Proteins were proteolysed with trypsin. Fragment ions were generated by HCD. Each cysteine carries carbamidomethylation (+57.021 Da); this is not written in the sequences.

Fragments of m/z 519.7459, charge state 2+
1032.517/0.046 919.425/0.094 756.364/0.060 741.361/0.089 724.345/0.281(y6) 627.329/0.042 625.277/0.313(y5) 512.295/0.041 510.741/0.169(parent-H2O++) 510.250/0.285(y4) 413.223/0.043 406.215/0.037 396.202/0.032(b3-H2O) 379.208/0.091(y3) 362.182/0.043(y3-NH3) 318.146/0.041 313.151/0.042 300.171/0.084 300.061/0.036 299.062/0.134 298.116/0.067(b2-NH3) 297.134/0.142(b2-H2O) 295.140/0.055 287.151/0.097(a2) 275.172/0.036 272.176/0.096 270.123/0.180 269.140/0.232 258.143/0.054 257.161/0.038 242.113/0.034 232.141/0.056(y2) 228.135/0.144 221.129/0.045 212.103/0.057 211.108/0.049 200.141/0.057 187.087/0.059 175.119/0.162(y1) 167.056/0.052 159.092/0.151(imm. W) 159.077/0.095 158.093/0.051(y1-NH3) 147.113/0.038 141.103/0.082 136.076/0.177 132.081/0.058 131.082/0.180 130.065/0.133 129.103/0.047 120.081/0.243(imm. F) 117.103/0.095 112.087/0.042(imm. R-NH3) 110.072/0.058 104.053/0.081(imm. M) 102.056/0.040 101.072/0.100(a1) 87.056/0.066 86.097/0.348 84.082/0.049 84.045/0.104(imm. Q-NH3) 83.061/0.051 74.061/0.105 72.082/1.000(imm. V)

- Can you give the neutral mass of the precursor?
  It is 1037.477 Da, since (m/z − 1.00728) × 2 gives that value.

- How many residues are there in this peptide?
  It contains 8 residues.

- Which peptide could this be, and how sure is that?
  QWVDMFGR
Estimated confidence: 99%
Alternatives: none in contention
Apparently also in the isolation window: VQIWLYEDVTHR, charge 3, m/z 520.27; its peaks: b2 228.135, y3 413.223, y4 512.295, y6 756.364, y7 919.425, y8 1032.517